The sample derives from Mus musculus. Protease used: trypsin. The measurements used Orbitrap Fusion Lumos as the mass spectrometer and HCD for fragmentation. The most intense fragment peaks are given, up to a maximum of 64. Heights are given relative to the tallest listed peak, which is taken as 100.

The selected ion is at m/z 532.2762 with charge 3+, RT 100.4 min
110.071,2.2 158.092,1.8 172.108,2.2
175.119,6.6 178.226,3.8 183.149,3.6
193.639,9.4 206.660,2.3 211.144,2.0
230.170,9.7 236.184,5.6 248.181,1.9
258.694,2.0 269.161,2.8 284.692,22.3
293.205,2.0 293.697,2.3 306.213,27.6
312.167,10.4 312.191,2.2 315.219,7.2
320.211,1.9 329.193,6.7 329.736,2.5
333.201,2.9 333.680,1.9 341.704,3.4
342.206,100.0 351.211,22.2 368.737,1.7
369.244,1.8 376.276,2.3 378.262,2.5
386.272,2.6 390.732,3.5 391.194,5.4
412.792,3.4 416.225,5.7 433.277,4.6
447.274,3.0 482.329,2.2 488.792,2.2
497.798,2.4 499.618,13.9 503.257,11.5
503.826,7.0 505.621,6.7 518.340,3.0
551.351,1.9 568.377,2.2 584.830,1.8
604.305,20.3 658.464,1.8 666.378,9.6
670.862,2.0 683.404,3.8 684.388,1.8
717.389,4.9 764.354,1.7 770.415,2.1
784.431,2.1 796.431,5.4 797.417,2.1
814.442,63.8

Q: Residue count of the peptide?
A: A total of 12 residues.

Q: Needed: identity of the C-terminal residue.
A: R (arginine).

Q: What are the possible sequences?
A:
* (+229.16)-RIS(+79.97)DPLTSSPGR: 99%

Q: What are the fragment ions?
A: 175.119 y_1; 329.193 y_3; 416.225 y_4; 503.257 y_5; 604.305 y_6; 717.389 y_7; 814.442 y_8; 386.272 b_1; 193.639 b_1^2; 333.680 b_3^2; 391.194 b_4^2; 158.092 y_1-NH3; 312.167 y_3-NH3; 796.431 y_8-H2O; 797.417 y_8-NH3; 482.329 b_2-NH3; 568.377 b_3-H3PO4; 284.692 b_3-H3PO4^2; 683.404 b_4-H3PO4; 764.354 b_4-NH3; 342.206 b_4-H3PO4^2; 390.732 b_5-H3PO4^2; 447.274 b_6-H3PO4^2; 497.798 b_7-H3PO4^2; 584.830 b_9-H3PO4^2; 499.618 precursor-H3PO4^3; 183.149 internal PL-CO; 211.144 internal PL; 312.191 internal PLT; 230.170 tag ion

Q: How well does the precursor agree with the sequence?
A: -0.7 ppm, based on a calculated m/z of 532.2766.

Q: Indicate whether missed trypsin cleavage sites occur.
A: Cleavage was missed after R1, for a total of 1.